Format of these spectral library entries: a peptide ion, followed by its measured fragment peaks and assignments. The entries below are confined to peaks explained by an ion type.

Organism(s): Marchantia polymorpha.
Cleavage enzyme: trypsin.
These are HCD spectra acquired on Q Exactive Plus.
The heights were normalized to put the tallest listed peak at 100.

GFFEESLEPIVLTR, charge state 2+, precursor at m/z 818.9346
102.0552 2 immonium E
120.0804 73 immonium F
175.1183 12 y1
177.1013 13 a2
183.1483 3 int PI-CO
201.1222 3 int SL
205.0962 18 b2
211.1425 3 int PI
249.1222 10 int FE-CO
259.0908 7 int EE
276.1651 9 y2
277.1169 35 int FE
328.1119 3 int EES-H2O
346.1239 2 int EES
352.1636 19 b3
388.1472 2 int FEE-H2O
389.2483 19 y3
406.1582 15 int FEE
453.2131 5 a4
481.2065 8 b4
488.3175 7 y4
493.1912 2 int FEES
582.2537 4 a5
610.2468 5 b5
679.2698 3 b6-H2O
697.2830 2 b6
698.4522 100 y6
792.3513 3 b7-H2O
809.4805 3 y7-H2O
810.3608 4 b7
827.4944 56 y7
921.3965 3 b8-H2O
939.4022 2 b8
940.5784 33 y8
1009.6056 2 y9-H2O
1027.6112 60 y9
1138.6401 5 y10-H2O
1156.6523 41 y10
1267.6877 4 y11-H2O
1285.6940 22 y11
1432.7618 4 y12
How sure: 99%

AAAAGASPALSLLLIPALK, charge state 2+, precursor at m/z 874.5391
115.0866 7 a2
129.1019 8 y1-H2O
143.0813 20 b2
147.1126 12 y1
169.0970 24 int PA
200.1022 10 int AAG
214.1182 51 b3
216.0973 5 int GAS
256.1287 7 int ASP
257.1596 11 a4
260.1971 8 y2
271.1394 21 int AAAG
282.1804 12 int PAL
285.1554 14 b4
287.1350 5 int AGAS
314.1801 13 a5
342.1761 35 b5
369.2152 7 int SPAL
385.2210 11 a6
413.2134 21 b6
427.2908 6 int LSLL
428.2863 100 y4
472.2486 6 a7
482.2342 20 b7-H2O
500.2442 15 b7
541.3696 19 y5
595.3823 14 int PALSLL
624.9136 5 y12 2+
654.4554 9 y6
767.5380 10 y7
880.6171 7 y8
967.6522 16 y9
1080.7401 8 y10
1248.8270 69 y12
1335.8654 26 y13
1406.8868 9 y14
1463.9207 16 y15
How sure: 99%

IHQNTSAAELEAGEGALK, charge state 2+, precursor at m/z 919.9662
101.0712 4 immonium Q
101.1070 4 immonium K
110.0715 13 immonium H
129.1022 6 y1-H2O
147.1129 10 y1
223.1552 14 a2
251.1494 100 b2
260.1977 9 y2
266.1262 8 int HQ
379.2069 39 b3
388.2555 12 y4
493.2533 7 b4
574.3221 13 y6
588.7964 5 b11-H2O 2+
594.2991 5 b5
645.3567 22 y7
752.3796 5 b7
774.3974 10 y8
823.3991 7 b8
854.9115 8 y17-NH3 2+
863.4222 54 y17 2+
887.4767 13 y9
910.9581 14 parent-H2O 2+
911.4440 35 parent-NH3 2+
952.4468 8 b9
1016.5305 13 y10
1065.5354 7 b10
1087.5609 14 y11
1158.6005 9 y12
1194.5736 9 b11
1245.6331 20 y13
1346.6741 17 y14
1460.7266 27 y15
1571.7490 28 y16-NH3
1588.7772 43 y16
How sure: 99%

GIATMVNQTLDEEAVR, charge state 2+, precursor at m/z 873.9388
101.0712 6 immonium Q
104.0528 11 immonium M
143.1176 18 a2
171.1120 25 b2
173.0915 9 int AT
175.1183 32 y1
230.1124 24 int QT
233.0942 10 int TM
242.1492 14 b3
274.1865 6 y2
286.1210 9 int ATM-H2O
304.1304 6 int ATM
325.1858 20 b4-H2O
343.1972 18 b4
345.2225 10 y3
403.1996 7 int ATMV
456.2268 16 b5-H2O
474.2697 12 y4
555.2997 12 b6-H2O
573.3023 8 b6
603.3088 18 y5
718.3358 23 y6
831.4171 25 y7
864.9268 11 parent-H2O 2+
932.4672 52 y8
1042.5128 7 y9-H2O
1043.4943 10 y9-NH3
1060.5217 30 y9
1157.5334 12 y10-NH3
1174.5660 100 y10
1404.6769 27 y12
How sure: 99%

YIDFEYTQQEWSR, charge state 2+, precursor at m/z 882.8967
120.0808 10 immonium F
136.0755 72 immonium Y
175.1187 15 y1
235.1071 15 int DF-CO
249.1593 100 a2
262.1508 15 y2
263.1022 12 int DF
277.1185 7 int FE
277.1542 28 b2
392.1418 13 int DFE
392.1811 42 b3
440.1793 4 int FEY
448.2293 17 y3
511.2557 7 a4
539.2495 5 b4
555.2060 9 int DFEY
577.2721 12 y4
640.2960 3 a5
668.2870 7 b5
705.3301 16 y5
815.3736 3 y6-H2O
816.3614 4 y6-NH3
833.3889 21 y6
934.4357 47 y7
1079.4900 4 y8-H2O
1080.4686 5 y8-NH3
1097.4991 69 y8
1208.5308 4 y9-H2O
1226.5420 41 y9
1373.6099 29 y10
1470.6282 5 y11-H2O
1488.6376 71 y11
How sure: 99%